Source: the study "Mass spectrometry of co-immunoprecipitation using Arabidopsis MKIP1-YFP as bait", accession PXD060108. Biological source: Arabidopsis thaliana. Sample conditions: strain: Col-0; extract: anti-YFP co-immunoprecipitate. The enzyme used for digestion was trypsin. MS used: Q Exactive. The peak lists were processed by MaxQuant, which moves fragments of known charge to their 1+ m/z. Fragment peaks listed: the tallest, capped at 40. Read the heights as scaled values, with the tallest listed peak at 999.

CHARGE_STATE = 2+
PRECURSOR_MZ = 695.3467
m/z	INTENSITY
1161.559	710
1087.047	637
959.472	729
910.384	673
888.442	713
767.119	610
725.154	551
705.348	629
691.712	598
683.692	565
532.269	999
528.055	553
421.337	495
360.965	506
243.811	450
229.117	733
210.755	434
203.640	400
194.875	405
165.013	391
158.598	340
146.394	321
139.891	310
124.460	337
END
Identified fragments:
y5: 532.269
y8: 888.442
y9: 959.472
y11: 1161.559
b2: 229.117
Match: IDTTALDQPNSSK
How sure: 0.90
Chemical formula: C57H96N16O24 | Monoisotopic mass: 1388.6783 Da | Precursor error: +0.4 ppm | Share of listed intensity explained: 30% | Precursor neutral mass: 1388.679 Da | Order taken from the database: I1-D2, L6-Q8, P9-K13